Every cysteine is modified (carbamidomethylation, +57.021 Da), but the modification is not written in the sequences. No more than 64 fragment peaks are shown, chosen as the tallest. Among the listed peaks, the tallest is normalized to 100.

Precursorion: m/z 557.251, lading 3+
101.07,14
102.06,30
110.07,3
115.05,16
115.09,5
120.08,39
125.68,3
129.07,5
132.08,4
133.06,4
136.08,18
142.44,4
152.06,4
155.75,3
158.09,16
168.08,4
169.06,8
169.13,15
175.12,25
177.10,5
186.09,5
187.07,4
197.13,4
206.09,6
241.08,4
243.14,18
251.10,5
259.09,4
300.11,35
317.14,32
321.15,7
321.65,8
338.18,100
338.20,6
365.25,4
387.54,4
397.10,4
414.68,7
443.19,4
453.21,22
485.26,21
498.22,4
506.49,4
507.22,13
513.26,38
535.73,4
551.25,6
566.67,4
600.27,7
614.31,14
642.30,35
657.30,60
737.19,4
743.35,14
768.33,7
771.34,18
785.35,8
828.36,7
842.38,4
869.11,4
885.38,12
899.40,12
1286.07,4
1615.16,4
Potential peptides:
  CRPVEEGGQGFDYR - almost certain, 99%
Molecular formula: C70H104N22O24S
Cleavages seen: 11 of 13
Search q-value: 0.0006
From protein: 1,4-alpha-glucan branching enzyme (Bm5528, A0A4E9FA70)
Position in protein: 404-417
Taxon: Brugia malayi
Residues the ladder does not order: C1-R2, P3-V4
Peak labels:
101.07,14 = Imm-Q
102.06,30 = Imm-E
110.07,3 = ?
115.05,16 = internal GG
115.09,5 = ?
120.08,39 = Imm-F
125.68,3 = ?
129.07,5 = ?
132.08,4 = ?
133.06,4 = ?
136.08,18 = Imm-Y
142.44,4 = ?
152.06,4 = ?
155.75,3 = ?
158.09,16 = y1-NH3
168.08,4 = ?
169.06,8 = internal EG-H2O
169.13,15 = internal PV-CO
175.12,25 = y1
177.10,5 = ?
186.09,5 = internal GQ
187.07,4 = internal EG
197.13,4 = internal PV
206.09,6 = ?
241.08,4 = internal EE-H2O
243.14,18 = ?
251.10,5 = ?
259.09,4 = internal EE
300.11,35 = b2-NH3
317.14,32 = b2
321.15,7 = y2-NH3
321.65,8 = b5²⁺
338.18,100 = y2
338.20,6 = ?
365.25,4 = ?
387.54,4 = ?
397.10,4 = ?
414.68,7 = b7²⁺
443.19,4 = b8²⁺
453.21,22 = y3
485.26,21 = a4
498.22,4 = b9-H2O²⁺
506.49,4 = ?
507.22,13 = b9²⁺
513.26,38 = b4
535.73,4 = b10²⁺
551.25,6 = precursor-H2O³⁺
566.67,4 = ?
600.27,7 = y4
614.31,14 = a5
642.30,35 = b5
657.30,60 = y5
737.19,4 = ?
743.35,14 = a6
768.33,7 = y6-NH3
771.34,18 = b6
785.35,8 = y6
828.36,7 = b7
842.38,4 = y7
869.11,4 = ?
885.38,12 = b8
899.40,12 = y8
1286.07,4 = ?
1615.16,4 = ?

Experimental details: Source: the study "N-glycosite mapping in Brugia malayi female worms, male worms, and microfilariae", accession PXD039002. The sample was taken from Brugia malayi. Experimental condition: material: whole worms; time: adult female; treatment: PNGase F deglycosylation in 18O water; extract: total tryptic peptides (no enrichment). Peptides were generated by digestion with trypsin. Note that the data were acquired on Q Exactive with HCD fragmentation.